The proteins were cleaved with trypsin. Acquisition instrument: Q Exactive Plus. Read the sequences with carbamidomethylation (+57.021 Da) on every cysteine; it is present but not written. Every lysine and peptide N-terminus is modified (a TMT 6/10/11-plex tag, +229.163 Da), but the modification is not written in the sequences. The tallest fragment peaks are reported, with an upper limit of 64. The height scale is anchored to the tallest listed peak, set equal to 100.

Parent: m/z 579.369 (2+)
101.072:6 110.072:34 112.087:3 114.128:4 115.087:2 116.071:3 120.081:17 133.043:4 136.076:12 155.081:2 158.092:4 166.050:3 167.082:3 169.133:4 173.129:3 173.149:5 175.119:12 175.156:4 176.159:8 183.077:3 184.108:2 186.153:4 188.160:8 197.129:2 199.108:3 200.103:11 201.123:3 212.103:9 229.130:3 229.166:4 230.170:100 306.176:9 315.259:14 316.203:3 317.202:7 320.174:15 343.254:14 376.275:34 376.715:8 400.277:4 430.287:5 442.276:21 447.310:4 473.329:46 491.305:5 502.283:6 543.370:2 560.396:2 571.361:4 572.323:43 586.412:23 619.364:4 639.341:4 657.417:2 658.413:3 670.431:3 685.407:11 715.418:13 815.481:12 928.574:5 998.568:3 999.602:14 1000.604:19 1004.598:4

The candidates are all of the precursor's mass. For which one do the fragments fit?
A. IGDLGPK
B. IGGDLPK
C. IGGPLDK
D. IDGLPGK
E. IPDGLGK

B - IGGDLPK. Matched fragment ions of the b and y series: 6 for A, 8 for B, 5 for C, 3 for D and 3 for E.

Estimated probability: 98%
Annotation: y1 = 376.28, y2 = 473.33, y3 = 586.41, y6 = 815.48, b1 = 343.25, b2 = 400.28, b4 = 572.32, b5 = 685.41, a1 = 315.26, a5 = 657.42, whole tag = 230.17